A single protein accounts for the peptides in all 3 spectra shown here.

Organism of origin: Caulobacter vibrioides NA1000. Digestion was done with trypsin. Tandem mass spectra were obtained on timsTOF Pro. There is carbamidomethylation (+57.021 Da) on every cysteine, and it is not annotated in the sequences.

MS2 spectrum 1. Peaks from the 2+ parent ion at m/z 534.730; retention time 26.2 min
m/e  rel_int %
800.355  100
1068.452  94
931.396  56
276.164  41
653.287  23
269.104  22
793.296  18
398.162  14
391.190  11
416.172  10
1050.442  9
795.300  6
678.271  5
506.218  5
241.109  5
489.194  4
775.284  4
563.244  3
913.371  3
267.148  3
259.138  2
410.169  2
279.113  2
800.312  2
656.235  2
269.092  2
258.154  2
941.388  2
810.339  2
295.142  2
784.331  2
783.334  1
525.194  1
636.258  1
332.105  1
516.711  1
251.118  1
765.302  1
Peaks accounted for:
mz,ion
276.164,y2 +TR
391.190,y3 +D
506.218,y4 +D
653.287,y5 +F
800.355,y6 +F
931.396,y7 +M
269.104,b2 +HM
416.172,b3 +F
563.244,b4 +F
678.271,b5 +D
793.296,b6 +D
258.154,y2-H2O
259.138,y2-NH3
489.194,y4-NH3
636.258,y5-NH3
783.334,y6-NH3
913.371,y7-H2O
398.162,b3-H2O
775.284,b6-H2O
241.109,a2
765.302,a6
1068.452,p
267.148,int. FF-CO
295.142,int. FF
332.105,int. DDT
410.169,int. FFD
525.194,int. FFDD
Suggested sequence: HMFFDDTR [99%]

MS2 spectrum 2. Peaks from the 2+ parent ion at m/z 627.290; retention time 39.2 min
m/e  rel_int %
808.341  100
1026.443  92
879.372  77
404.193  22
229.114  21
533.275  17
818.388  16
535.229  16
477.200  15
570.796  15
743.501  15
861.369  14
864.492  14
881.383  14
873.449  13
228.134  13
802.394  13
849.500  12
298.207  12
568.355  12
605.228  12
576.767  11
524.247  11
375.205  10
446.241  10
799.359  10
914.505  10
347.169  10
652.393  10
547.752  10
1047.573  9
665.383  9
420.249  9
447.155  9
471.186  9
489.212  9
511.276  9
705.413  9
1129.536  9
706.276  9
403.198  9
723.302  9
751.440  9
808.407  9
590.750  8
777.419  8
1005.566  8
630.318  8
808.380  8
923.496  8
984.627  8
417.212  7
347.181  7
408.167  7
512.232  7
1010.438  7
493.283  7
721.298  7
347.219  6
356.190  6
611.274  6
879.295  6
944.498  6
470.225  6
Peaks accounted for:
mz,ion
404.193,y3 +NDR
535.229,y4 +M
721.298,y5 +W
808.341,y6 +S
879.372,y7 +A
1026.443,y8 +F
228.134,b3 +GAV
375.205,b4 +F
446.241,b5 +A
533.275,b6 +S
861.369,y7-H2O
Suggested sequence: GAVFASWMNDR [99%]

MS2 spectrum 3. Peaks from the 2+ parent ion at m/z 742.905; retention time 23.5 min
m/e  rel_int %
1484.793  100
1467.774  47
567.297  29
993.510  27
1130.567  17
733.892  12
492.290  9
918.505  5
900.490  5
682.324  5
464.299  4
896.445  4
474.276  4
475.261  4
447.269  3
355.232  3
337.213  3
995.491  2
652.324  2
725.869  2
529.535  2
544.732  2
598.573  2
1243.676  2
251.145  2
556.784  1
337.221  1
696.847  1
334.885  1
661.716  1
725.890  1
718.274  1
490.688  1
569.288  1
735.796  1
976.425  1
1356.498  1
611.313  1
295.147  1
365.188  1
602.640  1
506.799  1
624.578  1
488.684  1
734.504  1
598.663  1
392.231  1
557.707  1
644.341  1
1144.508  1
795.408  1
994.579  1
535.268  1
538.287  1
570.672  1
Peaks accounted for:
mz,ion
567.297,y5
682.324,y6 +D
795.408,y7 +I
993.510,y9 +PT
1130.567,y10 +H
355.232,b3 +QLL
492.290,b4 +H
918.505,b8
295.147,y2-NH3
556.784,y10-H2O^2
337.221,b3-H2O
474.276,b4-H2O
475.261,b4-NH3
900.490,b8-H2O
464.299,a4
733.892,p-H2O^2
1484.793,p
Suggested sequence: QLLHPTIDPSAHR [99%]

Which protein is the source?
Pyruvate, phosphate dikinase (CCNA_01538, A0A0H3C7L8).

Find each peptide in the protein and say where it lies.
GAVFASWMNDR (219-229), QLLHPTIDPSAHR (397-409), HMFFDDTR (584-591).

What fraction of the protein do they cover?
Covered residues: 32/896 (4%).